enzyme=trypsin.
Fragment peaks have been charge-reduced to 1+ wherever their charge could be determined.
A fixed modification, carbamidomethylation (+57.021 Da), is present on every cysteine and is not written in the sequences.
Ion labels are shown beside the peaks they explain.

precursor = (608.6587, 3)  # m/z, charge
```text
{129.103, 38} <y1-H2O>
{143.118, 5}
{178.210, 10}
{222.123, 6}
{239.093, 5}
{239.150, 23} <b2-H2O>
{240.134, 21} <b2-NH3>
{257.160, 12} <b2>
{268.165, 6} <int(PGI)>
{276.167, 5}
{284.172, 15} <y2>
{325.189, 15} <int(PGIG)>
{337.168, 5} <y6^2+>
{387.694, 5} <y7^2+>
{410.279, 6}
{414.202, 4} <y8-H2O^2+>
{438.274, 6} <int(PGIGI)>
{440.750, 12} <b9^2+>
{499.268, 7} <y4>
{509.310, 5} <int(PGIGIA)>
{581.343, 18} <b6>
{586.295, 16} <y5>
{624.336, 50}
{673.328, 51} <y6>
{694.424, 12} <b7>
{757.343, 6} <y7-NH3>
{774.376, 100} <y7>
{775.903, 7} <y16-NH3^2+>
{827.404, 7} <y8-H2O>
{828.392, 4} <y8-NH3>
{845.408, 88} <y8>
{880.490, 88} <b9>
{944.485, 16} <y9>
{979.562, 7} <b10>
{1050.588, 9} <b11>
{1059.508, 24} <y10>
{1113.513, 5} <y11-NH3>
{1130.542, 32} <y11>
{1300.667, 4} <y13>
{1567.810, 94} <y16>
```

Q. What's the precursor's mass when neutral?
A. Take the m/z, subtract 1.00728, multiply what remains by 3, and you get 1822.954 Da.

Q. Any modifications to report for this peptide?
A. None.

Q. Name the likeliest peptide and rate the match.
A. KQPGIGIADVATSSTNHK
Confidence: 0.99